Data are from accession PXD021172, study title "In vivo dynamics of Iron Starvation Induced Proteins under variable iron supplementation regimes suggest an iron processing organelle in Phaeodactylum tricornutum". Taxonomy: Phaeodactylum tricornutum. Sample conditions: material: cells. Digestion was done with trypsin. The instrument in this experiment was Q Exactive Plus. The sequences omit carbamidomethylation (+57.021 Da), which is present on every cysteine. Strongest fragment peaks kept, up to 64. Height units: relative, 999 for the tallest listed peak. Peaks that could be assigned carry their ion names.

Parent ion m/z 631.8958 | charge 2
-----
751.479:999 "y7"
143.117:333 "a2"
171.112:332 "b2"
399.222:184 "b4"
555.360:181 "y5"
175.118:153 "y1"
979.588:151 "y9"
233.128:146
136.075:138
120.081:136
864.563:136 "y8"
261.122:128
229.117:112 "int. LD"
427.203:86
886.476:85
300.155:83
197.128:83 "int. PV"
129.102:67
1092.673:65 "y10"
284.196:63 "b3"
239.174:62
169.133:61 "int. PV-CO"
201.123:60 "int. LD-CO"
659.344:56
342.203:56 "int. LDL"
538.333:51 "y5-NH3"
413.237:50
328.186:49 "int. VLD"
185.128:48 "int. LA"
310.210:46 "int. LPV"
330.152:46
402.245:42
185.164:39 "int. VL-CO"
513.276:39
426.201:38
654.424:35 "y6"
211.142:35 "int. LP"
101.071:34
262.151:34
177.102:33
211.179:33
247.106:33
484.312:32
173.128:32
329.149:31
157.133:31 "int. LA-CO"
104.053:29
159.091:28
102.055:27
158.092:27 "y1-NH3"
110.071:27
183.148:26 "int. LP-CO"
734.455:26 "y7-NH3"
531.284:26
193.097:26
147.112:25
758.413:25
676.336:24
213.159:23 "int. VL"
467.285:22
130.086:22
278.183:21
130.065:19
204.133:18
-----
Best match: AVLDLPVPVLAR (very high, 99%)
PTMs: none
Chemical formula: C59H103N15O15
Monoisotopic mass: 1261.7758 Da
Matched intensity: 65%
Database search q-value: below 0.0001
Measured neutral mass: 1261.777 Da
Order not fixed by the main ion series: A1-V2, P8-A11